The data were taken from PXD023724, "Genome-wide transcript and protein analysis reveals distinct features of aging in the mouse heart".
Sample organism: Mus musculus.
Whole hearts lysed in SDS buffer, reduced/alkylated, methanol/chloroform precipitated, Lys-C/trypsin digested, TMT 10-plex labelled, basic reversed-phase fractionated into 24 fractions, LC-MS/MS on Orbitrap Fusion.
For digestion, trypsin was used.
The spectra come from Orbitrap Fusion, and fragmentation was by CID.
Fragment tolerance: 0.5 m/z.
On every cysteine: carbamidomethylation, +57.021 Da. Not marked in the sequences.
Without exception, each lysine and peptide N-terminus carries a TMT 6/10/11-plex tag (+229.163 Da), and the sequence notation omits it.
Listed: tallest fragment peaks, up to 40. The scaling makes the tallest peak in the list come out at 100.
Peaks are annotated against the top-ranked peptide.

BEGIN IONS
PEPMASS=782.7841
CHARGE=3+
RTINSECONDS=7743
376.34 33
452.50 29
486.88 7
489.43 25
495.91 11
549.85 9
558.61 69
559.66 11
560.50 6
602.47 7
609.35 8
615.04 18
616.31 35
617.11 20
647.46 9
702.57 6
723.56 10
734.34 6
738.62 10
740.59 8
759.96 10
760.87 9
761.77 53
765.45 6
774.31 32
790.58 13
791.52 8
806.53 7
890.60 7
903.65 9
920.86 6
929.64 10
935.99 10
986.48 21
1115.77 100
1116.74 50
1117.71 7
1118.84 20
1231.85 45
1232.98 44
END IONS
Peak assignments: 376.34 y(1); 452.50 b(6)++; 489.43 y(2); 495.91 b(7)++; 558.61 y(8)++; 615.04 y(9)++; 616.31 b(9)++; 647.46 y(4); 761.77 y(5); 790.58 b(5); 791.52 b(5) 13C; 890.60 y(6); 903.65 b(6); 929.64 b(15)++; 986.48 b(16)++; 1115.77 y(8); 1116.74 y(8) 13C; 1118.84 b(8); 1231.85 b(9); 1232.98 b(9) 13C
Peptide: ATFLQISQIPQENSAIK, almost certain
Elemental formula: C100[13C]8H178N24[15N]2O31 | Mass error: -2.4 ppm | Cleavages seen: 10 of 16 | Observed mass: 2345.330 Da | Stretches of unproven order: A1-Q5, P10-Q11, S14-A15